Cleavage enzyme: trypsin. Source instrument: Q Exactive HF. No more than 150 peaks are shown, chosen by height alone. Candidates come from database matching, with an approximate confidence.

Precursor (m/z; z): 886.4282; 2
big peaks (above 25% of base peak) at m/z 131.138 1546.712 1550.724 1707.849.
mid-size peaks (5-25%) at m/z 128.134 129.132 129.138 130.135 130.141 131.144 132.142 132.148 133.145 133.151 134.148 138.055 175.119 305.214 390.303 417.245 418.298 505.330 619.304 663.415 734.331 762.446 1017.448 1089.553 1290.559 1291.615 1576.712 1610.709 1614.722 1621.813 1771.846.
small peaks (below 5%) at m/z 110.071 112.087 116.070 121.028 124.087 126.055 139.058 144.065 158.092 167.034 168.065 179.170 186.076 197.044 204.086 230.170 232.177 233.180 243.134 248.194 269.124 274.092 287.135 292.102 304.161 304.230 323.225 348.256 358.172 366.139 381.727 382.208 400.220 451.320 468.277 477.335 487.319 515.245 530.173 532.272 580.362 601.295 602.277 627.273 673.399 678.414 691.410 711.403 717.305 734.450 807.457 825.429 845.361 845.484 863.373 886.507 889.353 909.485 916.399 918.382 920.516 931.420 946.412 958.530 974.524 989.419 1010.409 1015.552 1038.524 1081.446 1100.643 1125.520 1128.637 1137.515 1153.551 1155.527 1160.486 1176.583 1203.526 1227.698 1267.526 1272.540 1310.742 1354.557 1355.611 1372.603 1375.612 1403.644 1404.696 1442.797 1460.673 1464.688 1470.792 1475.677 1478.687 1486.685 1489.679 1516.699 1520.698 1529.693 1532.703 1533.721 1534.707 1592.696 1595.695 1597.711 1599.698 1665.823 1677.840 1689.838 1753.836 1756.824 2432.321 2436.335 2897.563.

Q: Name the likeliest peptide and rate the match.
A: [+304.2071]-ISWAM[+15.9949]EDSDLER - 0.99

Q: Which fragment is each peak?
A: reporter ion (131.138), reporter ion (128.134), parent (1771.846), reporter ion (129.132), reporter ion (130.141), reporter ion (132.142), y5 (619.304), reporter ion (130.135), reporter ion (133.145), reporter ion (132.148), reporter ion (129.138), reporter ion (134.148), reporter ion (133.151), reporter ion (131.144), y3 (417.245), b1 (418.298), y11-CH4SO (1290.559), y1 (175.119), b4 (762.446), a1 (390.303), cleaved tag (305.214), b2 (505.330), b9-CH4SO (1291.615), b7-CH4SO (1089.553), a3 (663.415), y9-CH4SO (1017.448), y6 (734.331), y10-CH4SO (1203.526), b3 (691.410), y8-CH4SO (946.412), y7 (863.373), y11 (1354.557), b5-CH4SO (845.484), b6-CH4SO (974.524), b9 (1355.611), y4 (532.272), b3-H2O (673.399), y3-NH3 (400.220), b7 (1153.551), y2-NH3 (287.135), y5-NH3 (602.277), y9 (1081.446), y2 (304.161), y1-NH3 (158.092), b5 (909.485), y4-NH3 (515.245), y10 (1267.526), b8-CH4SO (1176.583), b10-CH4SO (1404.696), y6-NH3 (717.305), a4 (734.450), a2 (477.335), b2-H2O (487.319), y7-H2O (845.361), b6 (1038.524), y5-H2O (601.295), y8 (1010.409), immonium R-NH3 (112.087)

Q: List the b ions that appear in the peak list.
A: b1, b2, b3, b4, b5, b6, b7 and b9.

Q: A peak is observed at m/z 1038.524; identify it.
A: m/z 1038.524 corresponds to b6, i.e. the first 6 residues (ISWAME), charge 1+.